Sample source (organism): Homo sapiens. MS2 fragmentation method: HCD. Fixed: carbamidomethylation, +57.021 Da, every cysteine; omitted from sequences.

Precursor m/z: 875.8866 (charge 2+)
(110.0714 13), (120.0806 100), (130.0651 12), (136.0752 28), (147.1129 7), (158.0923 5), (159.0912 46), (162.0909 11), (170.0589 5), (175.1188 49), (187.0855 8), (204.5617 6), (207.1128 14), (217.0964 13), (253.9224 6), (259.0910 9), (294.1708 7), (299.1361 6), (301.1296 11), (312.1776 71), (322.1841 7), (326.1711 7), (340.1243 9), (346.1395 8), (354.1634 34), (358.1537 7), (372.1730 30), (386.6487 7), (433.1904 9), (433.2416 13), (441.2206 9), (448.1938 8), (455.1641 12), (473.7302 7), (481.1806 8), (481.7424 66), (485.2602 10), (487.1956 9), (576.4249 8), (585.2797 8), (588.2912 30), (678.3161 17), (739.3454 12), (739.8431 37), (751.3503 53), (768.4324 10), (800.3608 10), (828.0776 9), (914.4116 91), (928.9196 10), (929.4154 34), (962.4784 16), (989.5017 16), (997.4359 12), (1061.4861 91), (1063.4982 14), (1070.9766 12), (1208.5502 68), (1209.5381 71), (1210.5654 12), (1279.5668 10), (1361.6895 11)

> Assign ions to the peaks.
175.1188,y1
312.1776,y2
441.2206,y3
588.2912,y4
751.3503,y5
914.4116,y6
1061.4861,y7
1208.5502,y8
358.1537,b3
158.0923,y1-NH3
455.1641,b4-NH3
110.0714,H immonium
120.0806,F immonium
136.0752,Y immonium
159.0912,W immonium

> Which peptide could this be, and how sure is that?
WGNNAFFYYFEHR
Reliability: confident

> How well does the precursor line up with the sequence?
theoretical_mz=875.8917; error=-5.8 ppm.

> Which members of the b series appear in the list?
b3.

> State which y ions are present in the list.
y1, y2, y3, y4, y5, y6, y7 and y8.